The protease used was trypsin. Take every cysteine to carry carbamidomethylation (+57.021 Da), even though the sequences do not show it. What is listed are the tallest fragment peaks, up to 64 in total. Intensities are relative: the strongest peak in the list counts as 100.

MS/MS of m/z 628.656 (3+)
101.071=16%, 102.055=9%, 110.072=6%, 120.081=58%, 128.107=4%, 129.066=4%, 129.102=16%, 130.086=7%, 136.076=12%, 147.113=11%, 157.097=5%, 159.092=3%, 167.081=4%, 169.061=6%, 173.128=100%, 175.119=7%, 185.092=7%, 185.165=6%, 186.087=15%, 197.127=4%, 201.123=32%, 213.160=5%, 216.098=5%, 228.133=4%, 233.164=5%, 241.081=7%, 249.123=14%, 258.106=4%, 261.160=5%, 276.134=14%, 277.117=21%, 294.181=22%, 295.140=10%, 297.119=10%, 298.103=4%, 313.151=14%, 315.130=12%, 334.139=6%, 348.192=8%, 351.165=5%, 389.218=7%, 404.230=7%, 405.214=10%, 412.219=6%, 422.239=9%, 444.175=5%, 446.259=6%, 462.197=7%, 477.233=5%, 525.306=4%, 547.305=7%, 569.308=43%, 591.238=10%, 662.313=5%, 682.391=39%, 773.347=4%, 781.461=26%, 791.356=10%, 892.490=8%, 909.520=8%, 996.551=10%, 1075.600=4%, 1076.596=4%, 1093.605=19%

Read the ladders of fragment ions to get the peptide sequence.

Precursor neutral mass is 1882.946 Da (m/z 628.656, charge state 3+).

Beginning at water plus a proton (19.018), read the y ions from the C-terminus:
y1 147.113: +128.095 = K
y2 294.181: +147.068 = F
y3 422.239: +128.058 = Q
y4 569.308: +147.069 = F
y5 682.391: +113.083 = L/I
y6 781.461: +99.070 = V
y7 909.520: +128.059 = Q
y8 996.551: +87.031 = S
y9 1093.605: +97.054 = P
From the final y ion to the full peptide (MH+): 790.35 = a gap that this step does not resolve

b ladder, starting at 1.007 for a proton, read from the N-terminus:
b2 201.123: +200.116 = a gap consistent with L/I + S, or T + V
b3 348.192: +147.069 = F
b4 477.233: +129.041 = E
b6 662.313: +185.080 = a gap consistent with A + N, or G + Q
b7 791.356: +129.043 = E

So far the sequence reads (200.116 Da)FE(185.080 Da)EPSQVLFQFK, with masses in place of the unread parts. Each L may be isoleucine.

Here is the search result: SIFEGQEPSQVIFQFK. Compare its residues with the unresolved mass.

200.116 Da is SI, whose residues add up to 200.116.
185.080 Da is GQ, whose residues add up to 185.080.
Calculated mass 1882.947 Da; observed 1882.946 Da.

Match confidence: 99%
Annotation:
ion	m/z
immonium Q	101.071
immonium E	102.055
immonium F	120.081
y1-H2O	129.102
y1-NH3	130.086
y1	147.113
PS-CO internal	157.097
PS-H2O internal	167.081
a2	173.128
PS internal	185.092
VI-CO internal	185.165
GQ internal	186.087
b2	201.123
VI internal	213.160
SQ internal	216.098
QV internal	228.133
IF-CO internal	233.164
FE-CO internal	249.123
QE internal	258.106
IF internal	261.160
FQ internal	276.134
FE internal	277.117
y2	294.181
PSQ-H2O internal	295.140
EGQ-H2O internal	297.119
PSQ internal	313.151
EGQ internal	315.130
FEG internal	334.139
b3	348.192
IFQ internal	389.218
y3-H2O	404.230
y3-NH3	405.214
PSQV internal	412.219
y3	422.239
EGQE internal	444.175
FEGQ internal	462.197
b4	477.233
PSQVI internal	525.306
y9^2+	547.305
y4	569.308
b6	662.313
y5	682.391
b7-H2O	773.347
y6	781.461
b7	791.356
y7-NH3	892.490
y7	909.520
y8	996.551
y9-H2O	1075.600
y9-H2O isotope	1076.596
y9	1093.605